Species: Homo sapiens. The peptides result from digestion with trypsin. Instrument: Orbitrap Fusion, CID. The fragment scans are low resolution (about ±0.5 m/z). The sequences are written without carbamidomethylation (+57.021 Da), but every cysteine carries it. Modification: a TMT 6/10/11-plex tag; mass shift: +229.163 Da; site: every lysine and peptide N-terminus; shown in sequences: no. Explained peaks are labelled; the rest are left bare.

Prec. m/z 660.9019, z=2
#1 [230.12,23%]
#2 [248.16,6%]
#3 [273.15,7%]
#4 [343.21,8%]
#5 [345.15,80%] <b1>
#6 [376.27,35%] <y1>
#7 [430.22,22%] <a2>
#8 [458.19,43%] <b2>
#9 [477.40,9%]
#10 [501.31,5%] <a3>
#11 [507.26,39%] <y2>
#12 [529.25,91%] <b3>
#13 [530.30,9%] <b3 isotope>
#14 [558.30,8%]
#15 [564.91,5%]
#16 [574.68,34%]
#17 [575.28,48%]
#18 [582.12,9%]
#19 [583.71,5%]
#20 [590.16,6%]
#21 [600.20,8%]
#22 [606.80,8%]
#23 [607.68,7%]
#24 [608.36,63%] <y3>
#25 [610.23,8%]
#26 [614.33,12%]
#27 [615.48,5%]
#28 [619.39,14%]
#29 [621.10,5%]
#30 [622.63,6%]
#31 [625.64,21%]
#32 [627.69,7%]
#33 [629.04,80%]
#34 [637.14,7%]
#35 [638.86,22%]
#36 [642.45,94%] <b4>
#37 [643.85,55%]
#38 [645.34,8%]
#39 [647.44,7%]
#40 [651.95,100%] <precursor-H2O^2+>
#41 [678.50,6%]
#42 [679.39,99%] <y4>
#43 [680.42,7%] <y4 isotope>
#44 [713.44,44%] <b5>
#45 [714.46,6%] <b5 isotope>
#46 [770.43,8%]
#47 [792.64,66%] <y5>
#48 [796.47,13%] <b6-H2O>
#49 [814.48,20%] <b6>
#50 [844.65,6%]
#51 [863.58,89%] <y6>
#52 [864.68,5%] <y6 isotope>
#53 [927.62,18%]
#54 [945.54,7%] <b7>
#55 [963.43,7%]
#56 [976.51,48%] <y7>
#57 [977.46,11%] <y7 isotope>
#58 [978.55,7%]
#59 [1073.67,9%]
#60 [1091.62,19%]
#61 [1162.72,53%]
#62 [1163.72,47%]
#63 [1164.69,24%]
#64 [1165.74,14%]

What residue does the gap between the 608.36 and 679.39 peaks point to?
The distance between the peaks is 71.03, which fits the residue mass of alanine (A), 71.04.

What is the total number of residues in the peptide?
Residues: 8.

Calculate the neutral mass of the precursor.
Multiplying (m/z − 1.00728) by 2 gives a neutral mass of 1319.789 Da.

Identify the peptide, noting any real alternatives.
DIAIATMK [99%]

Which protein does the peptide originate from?
Peptidyl-prolyl cis-trans isomerase FKBP4 (FKBP4, Q02790), residues 91 to 98.

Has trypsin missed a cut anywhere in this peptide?
The peptide contains none.